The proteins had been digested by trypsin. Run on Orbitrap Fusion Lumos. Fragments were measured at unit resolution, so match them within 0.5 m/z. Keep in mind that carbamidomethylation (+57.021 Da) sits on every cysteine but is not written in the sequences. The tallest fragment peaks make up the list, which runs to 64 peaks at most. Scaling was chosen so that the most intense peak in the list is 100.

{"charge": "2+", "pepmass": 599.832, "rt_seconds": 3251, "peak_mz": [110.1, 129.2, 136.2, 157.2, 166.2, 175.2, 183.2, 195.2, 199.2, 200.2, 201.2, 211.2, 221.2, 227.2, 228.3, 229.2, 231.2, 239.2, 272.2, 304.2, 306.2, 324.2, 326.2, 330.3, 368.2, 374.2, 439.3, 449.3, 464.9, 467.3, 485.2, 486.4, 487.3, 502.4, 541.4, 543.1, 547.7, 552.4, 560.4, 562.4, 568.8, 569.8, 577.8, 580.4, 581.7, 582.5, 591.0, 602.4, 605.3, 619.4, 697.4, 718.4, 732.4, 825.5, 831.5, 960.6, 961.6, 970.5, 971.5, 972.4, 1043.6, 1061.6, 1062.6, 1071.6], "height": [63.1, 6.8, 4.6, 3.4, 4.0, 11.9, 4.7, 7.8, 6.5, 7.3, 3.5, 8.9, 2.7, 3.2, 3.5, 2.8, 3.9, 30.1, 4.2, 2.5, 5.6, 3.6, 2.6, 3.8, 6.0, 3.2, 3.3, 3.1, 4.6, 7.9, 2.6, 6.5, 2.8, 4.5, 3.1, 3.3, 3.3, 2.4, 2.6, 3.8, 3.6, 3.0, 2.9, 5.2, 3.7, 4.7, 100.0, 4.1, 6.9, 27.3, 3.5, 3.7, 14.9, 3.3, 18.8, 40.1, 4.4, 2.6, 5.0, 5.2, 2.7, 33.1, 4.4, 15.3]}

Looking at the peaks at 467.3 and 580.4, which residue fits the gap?
The residue matching the gap of 113.1 is leucine or isoleucine (L/I), residue mass 113.1.

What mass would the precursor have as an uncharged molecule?
1197.649 Da, from (m/z − 1.00728) × 2.

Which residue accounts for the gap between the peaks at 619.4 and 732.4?
That is a gap of 113.0, so it matches leucine or isoleucine (L/I) (residue mass 113.1).

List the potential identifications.
HTEVLPLYAR
ID confidence: confident, 99%

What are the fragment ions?
precursor-H2O^2 591.0, y8 960.6, y9 1061.6, b2 239.2, y5 619.4, y7 831.5, y6 732.4, y1 175.2, a2 211.2, b4 467.3, b3 368.2, b5 580.4, immonium Y 136.2, y8+i 961.6, y9+i 1062.6, y5-NH3 602.4, b5-H2O 562.4, y1-H2O 157.2, a4 439.3, b4-H2O 449.3, b2-H2O 221.2, y9-H2O 1043.6

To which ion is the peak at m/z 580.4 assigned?
At m/z 580.4 the ion is b5, which denotes the first 5 residues (HTEVL), charge 1+.

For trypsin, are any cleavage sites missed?
None.

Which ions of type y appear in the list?
y1, y5, y6, y7, y8 and y9.